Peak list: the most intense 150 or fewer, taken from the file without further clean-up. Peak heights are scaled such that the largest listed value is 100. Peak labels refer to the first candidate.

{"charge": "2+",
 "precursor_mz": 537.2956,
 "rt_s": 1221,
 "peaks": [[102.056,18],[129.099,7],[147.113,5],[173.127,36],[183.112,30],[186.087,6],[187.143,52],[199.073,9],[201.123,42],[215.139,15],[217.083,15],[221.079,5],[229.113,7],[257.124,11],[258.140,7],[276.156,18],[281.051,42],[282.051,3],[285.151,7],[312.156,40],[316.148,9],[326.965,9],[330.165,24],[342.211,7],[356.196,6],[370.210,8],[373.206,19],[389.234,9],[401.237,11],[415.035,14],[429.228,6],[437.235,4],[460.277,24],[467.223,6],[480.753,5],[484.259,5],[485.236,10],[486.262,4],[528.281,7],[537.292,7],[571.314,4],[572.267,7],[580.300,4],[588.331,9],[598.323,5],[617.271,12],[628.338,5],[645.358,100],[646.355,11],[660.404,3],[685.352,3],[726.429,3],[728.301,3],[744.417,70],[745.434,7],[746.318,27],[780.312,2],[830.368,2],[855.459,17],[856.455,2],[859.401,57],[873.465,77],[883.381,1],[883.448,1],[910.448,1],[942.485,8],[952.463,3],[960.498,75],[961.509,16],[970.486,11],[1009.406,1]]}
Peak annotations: 147.113 y1 +K | 276.156 y2 +E | 389.234 y3 +I | 460.277 y4 +A | 588.331 y5 +Q | 645.358 y6 +G | 744.417 y7 +V | 873.465 y8 +E | 437.235 y8(2+) | 960.498 y9 +S | 480.753 y9(2+) | 201.123 b2 +LS | 330.165 b3 +E | 429.228 b4 +V | 486.262 b5 +G | 685.352 b7 +QA | 258.140 y2-18 | 571.314 y5-17 | 628.338 y6-17 | 726.429 y7-18 | 855.459 y8-18 | 942.485 y9-18 | 183.112 b2-18 | 312.156 b3-18 | 910.448 b9-17 | 173.127 a2 | 401.237 a4 | 528.281 precursor-18(2+) | 537.292 precursor(2+) | 186.087 internal GQ | 199.073 internal SE-18 | 217.083 internal SE | 257.124 internal GQA | 316.148 internal SEV | 370.210 internal GQAI | 102.056 imm(E) | 856.455 y8-18+i | 961.509 y9+i
Ranked matches:
1) LSEVGQAIEK | 0.99
Calculated mass: 1072.5764 Da
Matched intensity: 67%

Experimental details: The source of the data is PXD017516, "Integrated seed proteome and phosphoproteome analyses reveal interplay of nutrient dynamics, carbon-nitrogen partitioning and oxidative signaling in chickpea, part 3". Organism: Cicer arietinum. The protease here was trypsin. The instrument used was TripleTOF 6600.